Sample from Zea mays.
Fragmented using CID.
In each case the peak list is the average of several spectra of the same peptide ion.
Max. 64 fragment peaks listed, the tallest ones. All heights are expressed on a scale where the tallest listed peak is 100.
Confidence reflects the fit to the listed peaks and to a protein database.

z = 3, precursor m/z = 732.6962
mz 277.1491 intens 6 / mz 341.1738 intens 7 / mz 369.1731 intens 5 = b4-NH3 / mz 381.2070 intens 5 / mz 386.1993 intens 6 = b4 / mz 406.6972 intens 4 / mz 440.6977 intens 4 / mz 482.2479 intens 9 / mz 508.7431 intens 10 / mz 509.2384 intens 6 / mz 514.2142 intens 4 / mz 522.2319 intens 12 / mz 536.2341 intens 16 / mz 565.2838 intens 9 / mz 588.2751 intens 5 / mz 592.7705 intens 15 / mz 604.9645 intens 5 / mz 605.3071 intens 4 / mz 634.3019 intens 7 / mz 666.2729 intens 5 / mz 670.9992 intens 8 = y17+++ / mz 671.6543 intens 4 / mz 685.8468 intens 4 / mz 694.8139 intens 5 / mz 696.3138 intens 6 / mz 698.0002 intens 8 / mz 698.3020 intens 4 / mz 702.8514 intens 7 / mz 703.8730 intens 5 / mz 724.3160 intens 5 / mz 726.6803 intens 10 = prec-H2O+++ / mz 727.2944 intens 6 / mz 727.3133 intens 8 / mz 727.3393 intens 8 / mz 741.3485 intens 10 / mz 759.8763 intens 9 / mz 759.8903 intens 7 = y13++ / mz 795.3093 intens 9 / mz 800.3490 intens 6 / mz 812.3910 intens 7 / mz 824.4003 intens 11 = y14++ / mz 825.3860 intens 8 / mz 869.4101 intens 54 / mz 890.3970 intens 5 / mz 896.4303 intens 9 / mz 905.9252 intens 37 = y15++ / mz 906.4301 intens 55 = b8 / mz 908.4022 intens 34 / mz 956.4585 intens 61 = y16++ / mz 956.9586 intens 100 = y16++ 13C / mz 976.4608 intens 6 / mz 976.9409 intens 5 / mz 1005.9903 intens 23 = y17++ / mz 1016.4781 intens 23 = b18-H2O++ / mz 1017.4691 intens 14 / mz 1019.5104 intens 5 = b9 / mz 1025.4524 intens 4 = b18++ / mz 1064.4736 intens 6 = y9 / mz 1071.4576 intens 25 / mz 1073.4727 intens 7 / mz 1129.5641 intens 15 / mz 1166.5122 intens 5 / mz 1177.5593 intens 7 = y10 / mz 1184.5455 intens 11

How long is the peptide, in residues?
The peptide is 19 residues long.

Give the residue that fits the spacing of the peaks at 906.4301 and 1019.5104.
The two peaks differ by 113.0803; this matches leucine or isoleucine (L/I), residue mass 113.0841.

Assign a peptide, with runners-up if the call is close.
#1 ANVTYEDILLKDELDDMAK | almost certain